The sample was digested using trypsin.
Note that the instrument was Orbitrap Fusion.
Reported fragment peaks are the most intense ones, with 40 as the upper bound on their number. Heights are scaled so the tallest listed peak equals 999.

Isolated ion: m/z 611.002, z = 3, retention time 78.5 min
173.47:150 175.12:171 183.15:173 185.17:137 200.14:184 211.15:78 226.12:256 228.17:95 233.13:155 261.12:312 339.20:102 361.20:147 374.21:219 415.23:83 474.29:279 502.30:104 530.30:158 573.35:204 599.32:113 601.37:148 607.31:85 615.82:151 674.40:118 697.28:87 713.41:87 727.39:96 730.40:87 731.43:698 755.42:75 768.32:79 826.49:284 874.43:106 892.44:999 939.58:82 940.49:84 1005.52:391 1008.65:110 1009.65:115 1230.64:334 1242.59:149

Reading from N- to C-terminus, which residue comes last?
R, that is, arginine.

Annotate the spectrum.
[(892.44, "y7"), (731.43, "y6"), (1005.52, "y8"), (1230.64, "y10"), (261.12, "internal PY"), (826.49, "b7"), (474.29, "y3"), (226.12, "internal PQ"), (374.21, "internal PYL"), (573.35, "y4"), (175.12, "y1"), (233.13, "internal PY-CO"), (615.82, "y10^2+"), (601.37, "b5"), (361.20, "y2"), (674.40, "y5"), (599.32, "internal PYLPQ"), (874.43, "y7-H2O"), (502.30, "internal KPYL"), (339.20, "internal LPQ"), (727.39, "b13-NH3^2+"), (228.17, "b2"), (713.41, "y6-H2O"), (607.31, "y10-NH3^2+"), (939.58, "b8"), (211.15, "b2-NH3")]

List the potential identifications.
1. VKPYLPQIC(cm)GTVLWR (0.99)

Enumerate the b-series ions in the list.
b2, b5, b7 and b8.